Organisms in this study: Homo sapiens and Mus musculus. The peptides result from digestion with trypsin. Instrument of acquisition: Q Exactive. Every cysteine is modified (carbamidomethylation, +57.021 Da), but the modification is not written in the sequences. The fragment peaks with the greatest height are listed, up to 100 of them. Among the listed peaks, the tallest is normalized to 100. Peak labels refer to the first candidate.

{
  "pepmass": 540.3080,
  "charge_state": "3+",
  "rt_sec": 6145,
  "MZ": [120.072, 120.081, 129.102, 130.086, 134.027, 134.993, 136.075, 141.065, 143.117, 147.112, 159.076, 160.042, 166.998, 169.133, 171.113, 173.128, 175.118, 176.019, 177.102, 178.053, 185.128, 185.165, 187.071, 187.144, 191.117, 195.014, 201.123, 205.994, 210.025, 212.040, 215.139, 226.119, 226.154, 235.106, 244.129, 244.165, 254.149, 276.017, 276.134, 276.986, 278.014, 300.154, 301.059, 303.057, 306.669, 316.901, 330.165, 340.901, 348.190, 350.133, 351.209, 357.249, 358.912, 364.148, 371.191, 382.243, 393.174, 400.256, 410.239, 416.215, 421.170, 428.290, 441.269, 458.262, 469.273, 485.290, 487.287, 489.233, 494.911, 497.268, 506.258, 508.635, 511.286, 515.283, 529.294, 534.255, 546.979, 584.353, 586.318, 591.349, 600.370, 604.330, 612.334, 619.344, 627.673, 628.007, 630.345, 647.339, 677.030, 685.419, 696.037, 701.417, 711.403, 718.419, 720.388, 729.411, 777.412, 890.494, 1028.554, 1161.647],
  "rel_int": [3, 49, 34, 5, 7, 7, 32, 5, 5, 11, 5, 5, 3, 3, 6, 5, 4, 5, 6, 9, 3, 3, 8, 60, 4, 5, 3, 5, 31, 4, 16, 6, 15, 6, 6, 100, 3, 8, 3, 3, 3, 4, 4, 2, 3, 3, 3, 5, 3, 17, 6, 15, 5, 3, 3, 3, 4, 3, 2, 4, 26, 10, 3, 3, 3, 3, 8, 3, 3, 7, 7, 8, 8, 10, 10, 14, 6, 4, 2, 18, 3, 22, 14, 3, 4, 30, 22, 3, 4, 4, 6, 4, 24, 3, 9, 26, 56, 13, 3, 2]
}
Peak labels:
147.112 → y_1 +K
244.165 → y_2 +P
357.249 → y_3 +L
428.290 → y_4 +A
591.349 → y_5 +Y
720.388 → y_6 +E
777.412 → y_7 +G
890.494 → y_8 +L
1161.647 → y_11 +ATV
215.139 → b_2 +TL
330.165 → b_3 +D
458.262 → b_4 +K
529.294 → b_5 +A
630.345 → b_6 +T
729.411 → b_7 +V
1028.554 → b_10 +LGE
129.102 → y_1-H2O
130.086 → y_1-NH3
226.154 → y_2-H2O
511.286 → b_5-H2O
612.334 → b_6-H2O
306.669 → b_6-H2O^2+
711.403 → b_7-H2O
187.144 → a_2
701.417 → a_7
143.117 → internal LG-CO
159.076 → internal GE-CO
171.113 → internal LG
173.128 → internal TV-CO
185.128 → internal AL
187.071 → internal GE
201.123 → internal TV
235.106 → internal YA
244.129 → internal DK
300.154 → internal LGE
348.190 → internal YAL
350.133 → internal GEY
364.148 → internal EYA
400.256 → internal KATV
416.215 → internal DKAT
421.170 → internal GEYA
136.075 → immonium Y
Assignment: TLDKATVLGEYALPK - 0.99
Monoisotopic mass: 1617.8978 Da | Explained intensity: 62% | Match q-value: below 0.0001 | Taxon: Homo sapiens | Neutral mass: 1617.902 Da | Order not shown by the fragments: T1-L2